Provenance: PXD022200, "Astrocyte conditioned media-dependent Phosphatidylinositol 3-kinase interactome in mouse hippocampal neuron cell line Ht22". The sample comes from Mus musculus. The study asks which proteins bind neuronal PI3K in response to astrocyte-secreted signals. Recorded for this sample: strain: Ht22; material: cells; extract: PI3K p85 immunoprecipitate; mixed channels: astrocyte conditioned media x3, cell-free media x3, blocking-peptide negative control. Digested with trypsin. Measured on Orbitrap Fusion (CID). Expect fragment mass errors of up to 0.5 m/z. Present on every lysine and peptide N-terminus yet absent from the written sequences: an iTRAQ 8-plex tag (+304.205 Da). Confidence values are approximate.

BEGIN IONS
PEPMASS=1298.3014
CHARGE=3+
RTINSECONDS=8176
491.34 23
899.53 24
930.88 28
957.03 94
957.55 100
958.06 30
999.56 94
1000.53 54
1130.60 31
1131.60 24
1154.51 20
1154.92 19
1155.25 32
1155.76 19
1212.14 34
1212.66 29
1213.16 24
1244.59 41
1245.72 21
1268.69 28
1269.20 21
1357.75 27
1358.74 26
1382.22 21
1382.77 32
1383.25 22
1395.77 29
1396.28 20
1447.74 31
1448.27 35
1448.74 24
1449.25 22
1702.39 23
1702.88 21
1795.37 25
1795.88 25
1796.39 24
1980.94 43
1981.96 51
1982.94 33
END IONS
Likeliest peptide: ADNNFNKEQQN[Deamidated]AFYEILNMPNLNEEQR
Certainty: likely
Close rivals: nothing close
Ion assignments: 491.34 -> b2, 899.53 -> b10++, 957.03 -> b11++, 999.56 -> y8, 1000.53 -> y8 13C, 1130.60 -> y9, 1131.60 -> y9 13C, 1212.14 -> b15++, 1244.59 -> y10, 1245.72 -> y10 13C, 1268.69 -> b16++, 1357.75 -> y11, 1358.74 -> y11 13C, 1382.22 -> b18++, 1395.77 -> b7-NH3, 1447.74 -> b19++, 1795.88 -> b25++, 1980.94 -> y16, 1981.96 -> y16 13C